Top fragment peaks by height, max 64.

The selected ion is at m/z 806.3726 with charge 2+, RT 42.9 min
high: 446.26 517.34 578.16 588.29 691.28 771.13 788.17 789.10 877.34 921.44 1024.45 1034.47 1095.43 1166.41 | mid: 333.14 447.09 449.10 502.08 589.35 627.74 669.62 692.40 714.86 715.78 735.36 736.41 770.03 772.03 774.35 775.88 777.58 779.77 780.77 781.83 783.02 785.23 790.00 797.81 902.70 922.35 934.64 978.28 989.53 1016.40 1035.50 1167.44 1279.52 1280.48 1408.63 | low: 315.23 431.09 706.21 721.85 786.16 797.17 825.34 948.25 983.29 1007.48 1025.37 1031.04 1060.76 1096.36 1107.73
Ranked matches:
1) (pyro)-QYDGMLDAFAALEGK (0.99)
Monoisotopic mass: 1610.7287 Da
Mass error: +1.2 ppm
Intensity explained: 55%
Cleavages seen: 9 of 14
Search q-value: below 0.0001
Residues whose order the peaks leave open: Q1-Y2, D3-M5, D7-A8, G14-K15
Fragment matches:
y3-H2O: 315.23
y3: 333.14
y4: 446.26
y5: 517.34
b5: 578.16
y6: 588.29
y6+i: 589.35
y13^2: 669.62
b6: 691.28
b6+i: 692.40
y7: 735.36
y7+i: 736.41
prec-H2O^2: 797.17
b8: 877.34
y9: 921.44
y9+i: 922.35
b9: 1024.45
b9+i: 1025.37
y10: 1034.47
y10+i: 1035.50
b10: 1095.43
b10+i: 1096.36
b11: 1166.41
b11+i: 1167.44
b12: 1279.52
b12+i: 1280.48
b13: 1408.63

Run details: The biological source of the sample is Eubacterium limosum. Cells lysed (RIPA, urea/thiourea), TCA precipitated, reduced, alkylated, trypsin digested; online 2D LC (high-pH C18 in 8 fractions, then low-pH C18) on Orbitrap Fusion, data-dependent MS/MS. Sample details: strain: ATCC 8486; genome: CP019962.1; material: cells; treatment: gamma-butyrobetaine as growth substrate; dose: 50 mM; medium: defined anaerobic low salt medium. Cleaved with trypsin. Source instrument: Orbitrap Fusion. Expect fragment mass errors of up to 0.5 m/z.